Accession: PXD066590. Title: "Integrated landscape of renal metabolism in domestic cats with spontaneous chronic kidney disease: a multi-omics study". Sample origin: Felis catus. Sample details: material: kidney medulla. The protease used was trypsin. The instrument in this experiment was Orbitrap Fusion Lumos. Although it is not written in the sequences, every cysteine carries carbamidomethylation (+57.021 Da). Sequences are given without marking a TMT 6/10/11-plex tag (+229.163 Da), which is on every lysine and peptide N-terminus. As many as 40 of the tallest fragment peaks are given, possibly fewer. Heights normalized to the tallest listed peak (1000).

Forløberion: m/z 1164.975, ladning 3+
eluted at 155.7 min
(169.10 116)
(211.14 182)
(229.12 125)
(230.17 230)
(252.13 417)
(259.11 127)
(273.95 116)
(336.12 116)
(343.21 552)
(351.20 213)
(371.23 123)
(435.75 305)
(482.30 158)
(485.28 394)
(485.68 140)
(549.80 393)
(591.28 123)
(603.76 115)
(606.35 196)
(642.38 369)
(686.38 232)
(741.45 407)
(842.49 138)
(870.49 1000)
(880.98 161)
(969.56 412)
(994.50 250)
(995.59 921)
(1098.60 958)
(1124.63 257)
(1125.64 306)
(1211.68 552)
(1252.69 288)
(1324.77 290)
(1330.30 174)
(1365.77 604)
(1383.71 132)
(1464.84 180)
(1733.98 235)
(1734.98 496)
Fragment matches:
mz,ion
343.21,y3 +PAR
686.38,y6 +LTE
995.59,y9 +PLV
1124.63,y10 +E
1252.69,y11 +Q
1365.77,y12 +I
1464.84,y13 +V
1733.98,y16 +PAT
642.38,b4
741.45,b5 +V
870.49,b6 +E
969.56,b7 +V
1098.60,b8 +E
1211.68,b9 +L
1324.77,b10 +L
842.49,a6
169.10,internal-PA
211.14,internal-PL
229.12,internal-VE
482.30,internal-PATVI
230.17,whole tag
1125.64,y10+i
Match: VGQQVEVELLGTNYPATVIQEPLVLTEPAR
Confidence: 99%
Next best: n/a
Bond coverage: 15 of 29 | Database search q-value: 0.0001 | Protein match: Dimethylglycine dehydrogenase (DMGDH, A0ABI7YBQ1) | Location: 823-852 | Measured neutral mass: 3491.903 Da | Residues whose order the peaks leave open: V1-Q4, G11-Y14, P15-T17, P22-V24, L25-E27, P28-R30